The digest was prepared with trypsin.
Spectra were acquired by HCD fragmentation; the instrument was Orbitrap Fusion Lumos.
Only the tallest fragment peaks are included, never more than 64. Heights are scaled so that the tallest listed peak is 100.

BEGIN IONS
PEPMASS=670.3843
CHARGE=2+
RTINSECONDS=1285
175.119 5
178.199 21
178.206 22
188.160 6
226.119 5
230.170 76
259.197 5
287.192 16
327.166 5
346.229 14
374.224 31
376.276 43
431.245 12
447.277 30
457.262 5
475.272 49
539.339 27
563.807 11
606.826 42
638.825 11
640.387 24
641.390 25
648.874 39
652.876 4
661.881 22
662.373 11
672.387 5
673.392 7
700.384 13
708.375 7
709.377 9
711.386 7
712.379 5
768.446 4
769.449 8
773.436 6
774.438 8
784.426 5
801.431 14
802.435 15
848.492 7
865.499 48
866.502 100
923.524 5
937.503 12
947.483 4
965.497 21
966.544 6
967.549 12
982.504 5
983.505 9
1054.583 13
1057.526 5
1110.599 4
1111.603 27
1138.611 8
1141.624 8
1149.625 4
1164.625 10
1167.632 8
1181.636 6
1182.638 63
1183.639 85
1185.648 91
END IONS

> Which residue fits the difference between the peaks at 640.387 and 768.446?
For a gap of 128.059, the match is glutamine (Q), with residue mass 128.059.

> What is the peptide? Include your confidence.
(tmt)-GSTPQTYK(tmt) (confidence 0.99)

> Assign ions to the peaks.
230.17,tag ion
259.20,a(1)
287.19,b(1)
327.17,int TPQ
346.23,a(2)
374.22,b(2)
376.28,y(1)
447.28,a(3)
457.26,b(3)-H2O
475.27,b(3)
539.34,y(2)
640.39,y(3)
672.39,a(5)
700.38,b(5)
768.45,y(4)
773.44,a(6)
801.43,b(6)
865.50,y(5)
966.54,y(6)

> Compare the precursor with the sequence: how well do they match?
From the calculated m/z, 670.3847, an error of -0.6 ppm follows.

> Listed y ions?
y1, y2, y3, y4, y5 and y6.

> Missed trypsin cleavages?
Zero.